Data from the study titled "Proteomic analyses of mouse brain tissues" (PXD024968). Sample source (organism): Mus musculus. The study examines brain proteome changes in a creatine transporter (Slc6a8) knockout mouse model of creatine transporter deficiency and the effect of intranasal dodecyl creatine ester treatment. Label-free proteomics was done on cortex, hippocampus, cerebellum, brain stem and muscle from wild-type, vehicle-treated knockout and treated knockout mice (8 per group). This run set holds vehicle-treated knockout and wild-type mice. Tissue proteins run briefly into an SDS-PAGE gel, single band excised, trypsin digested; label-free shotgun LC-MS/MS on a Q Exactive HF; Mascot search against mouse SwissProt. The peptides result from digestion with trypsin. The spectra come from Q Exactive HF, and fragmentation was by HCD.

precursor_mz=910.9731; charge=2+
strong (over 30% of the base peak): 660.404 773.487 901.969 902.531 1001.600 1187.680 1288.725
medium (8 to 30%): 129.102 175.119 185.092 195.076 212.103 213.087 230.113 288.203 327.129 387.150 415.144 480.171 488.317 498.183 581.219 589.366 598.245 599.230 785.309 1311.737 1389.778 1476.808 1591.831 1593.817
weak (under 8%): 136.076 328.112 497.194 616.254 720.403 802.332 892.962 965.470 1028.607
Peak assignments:
y1: 175.119
y2: 288.203
y4: 488.317
y5: 589.366
y6: 660.404
y7: 773.487
y8: 902.531
y9: 1001.600
y10: 1187.680
y11: 1288.725
y12: 1389.778
y13: 1476.808
y14: 1591.831
b2: 230.113
b2-H2O: 212.103
b2-NH3: 213.087
b3-H2O: 327.129
b3-NH3: 328.112
b4-NH3: 415.144
b6-H2O: 616.254
b7-H2O: 802.332
p-H2O 2+: 901.969
Candidate: QTDSTTWVELATTVIR
Estimated confidence: 99%
Molecular formula: C79H129N21O28
Monoisotopic mass: 1819.9316 Da
Mass error: +0.0 ppm
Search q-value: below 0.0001
Protein's organism: Mus musculus